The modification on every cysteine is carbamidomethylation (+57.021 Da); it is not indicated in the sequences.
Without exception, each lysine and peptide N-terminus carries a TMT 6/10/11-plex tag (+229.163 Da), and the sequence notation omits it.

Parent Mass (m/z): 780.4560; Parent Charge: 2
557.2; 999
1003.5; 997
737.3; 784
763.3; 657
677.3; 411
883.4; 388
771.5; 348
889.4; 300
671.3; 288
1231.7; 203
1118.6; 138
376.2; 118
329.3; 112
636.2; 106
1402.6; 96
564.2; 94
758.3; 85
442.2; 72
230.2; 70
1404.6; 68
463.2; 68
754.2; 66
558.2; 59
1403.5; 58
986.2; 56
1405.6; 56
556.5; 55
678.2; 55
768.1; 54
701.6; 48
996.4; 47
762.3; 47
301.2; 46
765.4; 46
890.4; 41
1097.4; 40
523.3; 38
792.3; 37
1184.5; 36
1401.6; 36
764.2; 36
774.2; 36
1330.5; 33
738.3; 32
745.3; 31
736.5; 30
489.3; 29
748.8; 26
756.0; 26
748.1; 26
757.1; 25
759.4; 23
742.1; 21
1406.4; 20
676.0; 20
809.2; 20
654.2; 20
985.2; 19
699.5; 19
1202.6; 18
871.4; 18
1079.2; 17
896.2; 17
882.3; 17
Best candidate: VLDNPDLTSK
ID confidence: 0.99
Mods: only the fixed ones
Formula: C63[13C]8H120N14[15N]2O22
Calculated monoisotopic mass: 1558.8972 Da
Error: +0.1 ppm
Bonds covered: 9 of 9
From protein: Connector enhancer of kinase suppressor of ras 2 (Cnksr2, Q80YA9)
Protein positions: 973-982
Organism: Mus musculus
Neutral mass: 1558.897 Da
Annotation: 301.2 (a1) | 329.3 (b1) | 376.2 (y1) | 442.2 (b2) | 463.2 (y2) | 557.2 (b3) | 558.2 (b3 isotope) | 564.2 (y3) | 671.3 (b4) | 677.3 (y4) | 678.2 (y4 isotope) | 771.5 (parent-18^2) | 792.3 (y5) | 871.4 (y6-18) | 883.4 (b6) | 889.4 (y6) | 890.4 (y6 isotope) | 996.4 (b7) | 1003.5 (y7) | 1097.4 (b8) | 1118.6 (y8) | 1184.5 (b9) | 1231.7 (y9)

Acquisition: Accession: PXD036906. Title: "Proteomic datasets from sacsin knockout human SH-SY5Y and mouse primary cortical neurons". Sample: Mus musculus. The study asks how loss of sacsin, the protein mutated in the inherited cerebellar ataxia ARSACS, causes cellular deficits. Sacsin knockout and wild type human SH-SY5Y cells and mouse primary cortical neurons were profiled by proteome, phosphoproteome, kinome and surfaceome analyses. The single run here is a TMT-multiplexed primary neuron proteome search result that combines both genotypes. Proteins were subjected to digestion with trypsin. Which fragmentation method? CID. Low-resolution MS/MS; allow 0.5 m/z on fragment masses.